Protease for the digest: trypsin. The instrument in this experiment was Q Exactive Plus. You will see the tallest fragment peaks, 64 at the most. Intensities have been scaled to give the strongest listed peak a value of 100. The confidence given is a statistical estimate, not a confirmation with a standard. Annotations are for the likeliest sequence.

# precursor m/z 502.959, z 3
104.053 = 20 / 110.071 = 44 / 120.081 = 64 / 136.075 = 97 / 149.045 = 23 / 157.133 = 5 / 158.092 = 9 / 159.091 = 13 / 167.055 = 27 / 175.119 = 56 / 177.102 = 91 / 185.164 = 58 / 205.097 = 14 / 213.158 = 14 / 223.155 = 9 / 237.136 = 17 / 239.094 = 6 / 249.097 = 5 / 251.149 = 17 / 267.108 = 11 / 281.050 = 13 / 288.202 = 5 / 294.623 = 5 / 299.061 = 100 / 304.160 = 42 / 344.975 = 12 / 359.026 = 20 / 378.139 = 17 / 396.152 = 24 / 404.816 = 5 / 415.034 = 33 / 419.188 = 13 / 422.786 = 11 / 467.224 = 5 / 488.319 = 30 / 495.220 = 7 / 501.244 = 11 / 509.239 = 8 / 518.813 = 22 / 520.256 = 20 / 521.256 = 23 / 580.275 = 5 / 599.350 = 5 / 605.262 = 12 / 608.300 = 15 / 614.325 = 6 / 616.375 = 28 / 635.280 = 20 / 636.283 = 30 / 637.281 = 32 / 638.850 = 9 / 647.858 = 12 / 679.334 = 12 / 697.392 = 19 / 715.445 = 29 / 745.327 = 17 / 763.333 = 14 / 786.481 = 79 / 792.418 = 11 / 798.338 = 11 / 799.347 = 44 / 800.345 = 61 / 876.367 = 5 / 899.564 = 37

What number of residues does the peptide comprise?
Its length is 13 residues.

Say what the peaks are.
175.119	y1
288.202	y2
488.319	y4
616.375	y5
715.445	y6
786.481	y7
899.564	y8
518.813	y9^2
647.858	y11^2
697.392	y12^2
213.158	b2
608.300	b5
792.418	b7
158.092	y1-NH3
599.350	y5-NH3
638.850	y11-H2O^2
185.164	a2
378.139	int(EEH-H2O)
396.152	int(EEH)
495.220	int(VEEH)
110.071	immonium H

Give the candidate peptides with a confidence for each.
{"IVEEHLAVQSLIR": "99%"}

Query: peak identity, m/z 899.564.
Ion y8 is the peak at m/z 899.564: the last 8 residues (LAVQSLIR), charge 1+.